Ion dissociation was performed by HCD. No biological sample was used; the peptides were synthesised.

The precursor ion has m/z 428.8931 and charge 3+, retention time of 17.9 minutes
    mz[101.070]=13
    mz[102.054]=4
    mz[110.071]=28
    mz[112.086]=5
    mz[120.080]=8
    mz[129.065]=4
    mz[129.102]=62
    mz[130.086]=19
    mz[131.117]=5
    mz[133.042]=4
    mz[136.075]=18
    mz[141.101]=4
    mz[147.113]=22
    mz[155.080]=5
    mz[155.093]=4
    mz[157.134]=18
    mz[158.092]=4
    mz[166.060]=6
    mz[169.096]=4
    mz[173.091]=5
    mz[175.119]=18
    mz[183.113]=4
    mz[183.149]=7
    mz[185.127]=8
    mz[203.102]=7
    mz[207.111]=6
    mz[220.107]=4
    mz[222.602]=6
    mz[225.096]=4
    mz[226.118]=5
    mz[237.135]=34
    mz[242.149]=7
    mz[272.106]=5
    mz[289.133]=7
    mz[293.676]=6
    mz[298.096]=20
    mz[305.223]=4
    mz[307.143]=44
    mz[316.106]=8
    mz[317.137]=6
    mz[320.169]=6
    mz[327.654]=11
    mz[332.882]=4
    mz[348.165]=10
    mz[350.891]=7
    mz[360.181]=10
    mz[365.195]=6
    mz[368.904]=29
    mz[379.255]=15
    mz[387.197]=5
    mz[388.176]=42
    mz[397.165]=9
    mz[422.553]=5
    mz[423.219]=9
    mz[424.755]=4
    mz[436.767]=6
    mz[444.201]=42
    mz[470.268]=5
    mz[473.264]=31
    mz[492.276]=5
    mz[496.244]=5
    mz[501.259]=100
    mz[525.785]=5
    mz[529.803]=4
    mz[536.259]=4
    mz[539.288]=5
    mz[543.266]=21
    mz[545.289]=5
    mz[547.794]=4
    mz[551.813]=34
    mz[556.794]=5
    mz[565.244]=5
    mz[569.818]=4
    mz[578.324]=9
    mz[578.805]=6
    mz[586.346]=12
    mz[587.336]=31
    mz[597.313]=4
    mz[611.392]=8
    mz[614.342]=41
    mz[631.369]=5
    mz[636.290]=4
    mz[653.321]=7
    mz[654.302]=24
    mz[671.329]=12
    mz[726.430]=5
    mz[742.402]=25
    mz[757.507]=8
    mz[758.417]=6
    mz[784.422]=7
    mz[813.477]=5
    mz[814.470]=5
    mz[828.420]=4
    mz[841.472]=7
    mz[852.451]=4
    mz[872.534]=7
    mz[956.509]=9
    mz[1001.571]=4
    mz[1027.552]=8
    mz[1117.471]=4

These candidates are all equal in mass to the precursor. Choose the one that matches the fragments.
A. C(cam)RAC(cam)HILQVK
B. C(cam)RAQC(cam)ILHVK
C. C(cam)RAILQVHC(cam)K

C; C(cam)RAILQVHC(cam)K.

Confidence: almost certain, 99%
Ions assigned: 101.070 is Imm-Q | 110.071 is Imm-H | 112.086 is Imm-R-17 | 129.102 is y1-18 | 130.086 is y1-17 | 133.042 is a1 | 147.113 is y1 | 157.134 is internal-AI-28 | 185.127 is internal-AI | 222.602 is y3(2+) | 237.135 is internal-VH | 242.149 is internal-LQ | 289.133 is y2-18 | 298.096 is internal-HC(cam) | 307.143 is y2 | 317.137 is b2 | 327.654 is y5-17(2+) | 360.181 is a3 | 365.195 is internal-QVH | 388.176 is b3 | 397.165 is internal-VHC(cam) | 423.219 is prec-17(3+) | 444.201 is y3 | 473.264 is a4 | 501.259 is b4 | 543.266 is y4 | 586.346 is a5 | 597.313 is b5-17 | 614.342 is b5 | 654.302 is y5-17 | 671.329 is y5 | 742.402 is b6 | 784.422 is y6 | 813.477 is a7 | 841.472 is b7